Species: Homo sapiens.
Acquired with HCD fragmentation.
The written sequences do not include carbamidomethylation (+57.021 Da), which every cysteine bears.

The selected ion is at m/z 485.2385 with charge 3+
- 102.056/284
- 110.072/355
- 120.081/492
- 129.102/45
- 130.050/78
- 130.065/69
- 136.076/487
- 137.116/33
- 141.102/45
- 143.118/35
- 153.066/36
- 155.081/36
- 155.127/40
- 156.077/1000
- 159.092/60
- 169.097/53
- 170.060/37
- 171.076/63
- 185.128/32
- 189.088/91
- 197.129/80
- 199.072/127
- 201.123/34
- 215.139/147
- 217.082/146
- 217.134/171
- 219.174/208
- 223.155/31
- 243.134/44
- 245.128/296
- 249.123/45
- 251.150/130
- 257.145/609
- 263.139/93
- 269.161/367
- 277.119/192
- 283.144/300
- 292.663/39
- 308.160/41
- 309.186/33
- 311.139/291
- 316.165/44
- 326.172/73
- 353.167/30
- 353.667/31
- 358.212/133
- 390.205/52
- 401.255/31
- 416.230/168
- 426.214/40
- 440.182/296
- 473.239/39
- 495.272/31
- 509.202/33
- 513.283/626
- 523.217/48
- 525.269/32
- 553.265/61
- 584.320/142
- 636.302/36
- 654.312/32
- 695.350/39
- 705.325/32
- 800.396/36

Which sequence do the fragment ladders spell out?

The precursor at m/z 485.2385, charge 3+, has a neutral mass of 1452.694 Da.

Stepping through the y ions from the C-terminus, beginning from water plus a proton (19.018):
y1 156.077: +137.059 = H
y2 269.161: +113.084 = L/I
y3 416.230: +147.069 = F
y4 513.283: +97.053 = P
y5 584.320: +71.037 = A
y7 800.396: +216.076 = possibly D + T, or E + S (order not shown)
MH+ exceeds the last y ion by 653.30, corresponding to a gap, not read here

With a proton (1.007) as the starting point, the b ladder from the N-terminus reads:
b2 311.139: +310.132 = possibly F + Y (order not shown)
b3 440.182: +129.043 = E
b4 553.265: +113.083 = L/I
b5 654.312: +101.047 = T

Combined: {310.132}ELT{216.076}APFLH. These steps give only the mass of each gap. Read L as L or I.

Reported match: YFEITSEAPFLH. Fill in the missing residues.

YF weighs 310.132, for the gap of 310.132.
SE weighs 216.075, for the gap of 216.076.
The peptide's calculated mass is 1452.693 Da.

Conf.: confident
Assigned peaks: y1 156.08, y2 269.16, y3 416.23, y4 513.28, y4++ 257.15, y5 584.32, y5++ 292.66, y7 800.40, b2 311.14, b3 440.18, b4 553.27, b5 654.31, y2-H2O 251.15, y4-H2O 495.27, y6-H2O 695.35, b5-H2O 636.30, a2 283.14, a4 525.27, internal AP-CO 141.10, internal AP 169.10, internal TS-H2O 171.08, internal TS 189.09, internal IT-H2O 197.13, internal SE-H2O 199.07, internal IT 215.14, internal SE 217.08, internal PF-CO 217.13, internal EI 243.13, internal PF 245.13, internal FE-CO 249.12, internal FE 277.12, internal APF 316.17, internal PFL 358.21, internal FEI 390.21, imm(E) 102.06, imm(H) 110.07, imm(F) 120.08, imm(Y) 136.08